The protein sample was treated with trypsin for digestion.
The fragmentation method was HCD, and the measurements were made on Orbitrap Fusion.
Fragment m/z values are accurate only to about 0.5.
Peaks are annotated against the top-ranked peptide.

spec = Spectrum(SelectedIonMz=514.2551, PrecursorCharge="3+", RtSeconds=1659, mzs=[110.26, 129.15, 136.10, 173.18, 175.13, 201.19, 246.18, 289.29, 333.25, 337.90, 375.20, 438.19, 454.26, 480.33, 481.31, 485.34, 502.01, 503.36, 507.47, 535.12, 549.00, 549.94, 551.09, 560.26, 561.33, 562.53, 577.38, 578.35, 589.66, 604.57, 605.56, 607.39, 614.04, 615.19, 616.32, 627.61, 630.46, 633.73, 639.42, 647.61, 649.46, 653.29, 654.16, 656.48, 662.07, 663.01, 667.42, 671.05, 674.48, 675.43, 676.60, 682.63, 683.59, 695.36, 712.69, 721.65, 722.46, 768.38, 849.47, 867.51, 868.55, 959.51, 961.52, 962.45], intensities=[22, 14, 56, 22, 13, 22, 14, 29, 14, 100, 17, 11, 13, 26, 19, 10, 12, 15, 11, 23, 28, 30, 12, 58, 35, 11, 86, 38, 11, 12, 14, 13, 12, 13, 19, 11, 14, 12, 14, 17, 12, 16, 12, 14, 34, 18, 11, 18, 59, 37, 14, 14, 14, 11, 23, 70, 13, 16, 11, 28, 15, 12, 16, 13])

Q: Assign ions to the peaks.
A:
175.13	y1 +R
333.25	y3 +TG
480.33	y4 +F
577.38	y5 +P
289.29	y5^2
674.48	y6 +P
337.90	y6^2
961.52	y9 +GTE
549.94	y10^2 +H
671.05	y12^2 +QN
721.65	y13^2 +T
201.19	b2 +VT
867.51	b8
662.07	y12-H2O^2
849.47	b8-H2O
173.18	a2
110.26	H immonium
578.35	y5 13C
868.55	b8 13C

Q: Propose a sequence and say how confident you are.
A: VTQNHGTEPPFTGR
Probability correct: 99%

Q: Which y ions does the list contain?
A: y1, y3, y4, y5, y6, y9, y10, y12 and y13.

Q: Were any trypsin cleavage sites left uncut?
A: Missed cleavages: none.